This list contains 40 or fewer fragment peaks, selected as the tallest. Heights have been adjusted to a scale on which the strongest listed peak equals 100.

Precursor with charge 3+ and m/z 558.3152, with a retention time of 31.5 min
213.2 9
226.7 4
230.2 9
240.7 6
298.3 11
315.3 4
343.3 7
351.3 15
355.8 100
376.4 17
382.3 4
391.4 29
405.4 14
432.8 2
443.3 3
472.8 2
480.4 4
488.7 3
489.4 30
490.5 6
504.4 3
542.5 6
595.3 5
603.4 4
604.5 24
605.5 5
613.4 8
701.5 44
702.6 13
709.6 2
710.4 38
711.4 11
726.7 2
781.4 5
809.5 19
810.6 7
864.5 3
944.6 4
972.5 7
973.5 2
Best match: (+229.16)-IHDDVYPDLK(+229.16) (0.99)
Chemical formula: C71[13C]8H123N15[15N]2O22 | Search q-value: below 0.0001 | From protein: CAR-like soluble protein (Gm1123, Q1RME4) | Protein positions: 205-214 | Order not shown by the fragments: none
Explained peaks: {"355.8": "b_4²⁺", "701.5": "y_4", "710.4": "b_4", "489.4": "y_2", "604.5": "y_3", "809.5": "b_5", "376.4": "y_1", "351.3": "y_4²⁺", "405.4": "b_5²⁺", "702.6": "y_4+i", "711.4": "b_4+i", "298.3": "b_3²⁺", "972.5": "b_6", "343.3": "b_1", "810.6": "b_5+i", "240.7": "b_2²⁺", "490.5": "y_2+i", "605.5": "y_3+i", "595.3": "b_3", "480.4": "b_2", "315.3": "a_1", "864.5": "y_5", "432.8": "y_5²⁺", "973.5": "b_6+i"}

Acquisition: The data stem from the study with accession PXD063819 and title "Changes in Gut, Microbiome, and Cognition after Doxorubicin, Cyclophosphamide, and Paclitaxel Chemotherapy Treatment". Material from Mus musculus was analysed. Proteins were proteolysed with trypsin. Analysis was carried out on Orbitrap Eclipse. MS2 resolution: low (0.5 m/z tolerance).